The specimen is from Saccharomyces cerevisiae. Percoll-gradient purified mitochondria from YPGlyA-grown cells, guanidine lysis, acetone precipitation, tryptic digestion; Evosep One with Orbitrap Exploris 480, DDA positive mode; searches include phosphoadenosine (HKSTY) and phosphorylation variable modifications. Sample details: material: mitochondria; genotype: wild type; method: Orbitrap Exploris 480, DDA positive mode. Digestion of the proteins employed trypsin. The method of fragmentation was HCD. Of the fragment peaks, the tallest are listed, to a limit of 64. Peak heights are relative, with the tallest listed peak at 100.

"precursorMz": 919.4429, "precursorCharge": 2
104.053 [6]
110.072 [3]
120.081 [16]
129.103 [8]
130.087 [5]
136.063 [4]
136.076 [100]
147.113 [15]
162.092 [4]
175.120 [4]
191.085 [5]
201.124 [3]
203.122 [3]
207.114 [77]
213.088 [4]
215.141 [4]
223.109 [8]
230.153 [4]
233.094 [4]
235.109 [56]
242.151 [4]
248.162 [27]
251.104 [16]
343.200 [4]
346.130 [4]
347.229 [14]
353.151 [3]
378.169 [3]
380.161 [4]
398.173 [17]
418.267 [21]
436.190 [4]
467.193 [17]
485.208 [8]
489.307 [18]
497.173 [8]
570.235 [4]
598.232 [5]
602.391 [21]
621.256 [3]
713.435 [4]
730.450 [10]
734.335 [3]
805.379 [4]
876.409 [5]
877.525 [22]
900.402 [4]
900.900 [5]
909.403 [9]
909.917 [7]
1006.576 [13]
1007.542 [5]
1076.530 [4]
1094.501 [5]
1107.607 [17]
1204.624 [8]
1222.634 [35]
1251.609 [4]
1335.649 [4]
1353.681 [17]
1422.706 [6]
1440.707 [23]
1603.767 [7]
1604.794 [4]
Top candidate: SFYSMDTEFQLAAVTK (99%)
Precursor error: +5.9 ppm | Intensity explained: 85% | Bond coverage: 14 of 15 | Source protein: Protein MSS51, mitochondrial (MSS51, P32335) | Protein positions: 169-184 | Neutral mass: 1836.871 Da | Order taken from the database: S1-F2
Assigned peaks: immonium M at 104.053, immonium F at 120.081, y1-H2O at 129.103, y1-NH3 at 130.087, immonium Y at 136.076, y1 at 147.113, internal-VT at 201.124, a2 at 207.114, internal-YS-CO at 223.109, y2-H2O at 230.153, internal-YS-H2O at 233.094, b2 at 235.109, internal-QL at 242.151, y2 at 248.162, internal-YS at 251.104, internal-AAVT at 343.200, y3 at 347.229, internal-TEF at 378.169, b3-H2O at 380.161, b3 at 398.173, y4 at 418.267, b4-H2O at 467.193, b4 at 485.208, y5 at 489.307, internal-YSMD at 497.173, b5-H2O at 598.232, y6 at 602.391, y7 at 730.450, y8 at 877.525, y9 at 1006.576, y10 at 1107.607, y11-H2O at 1204.624, y11 at 1222.634, y12-H2O at 1335.649, y12 at 1353.681, y13-H2O at 1422.706, y13 at 1440.707, y14 at 1603.767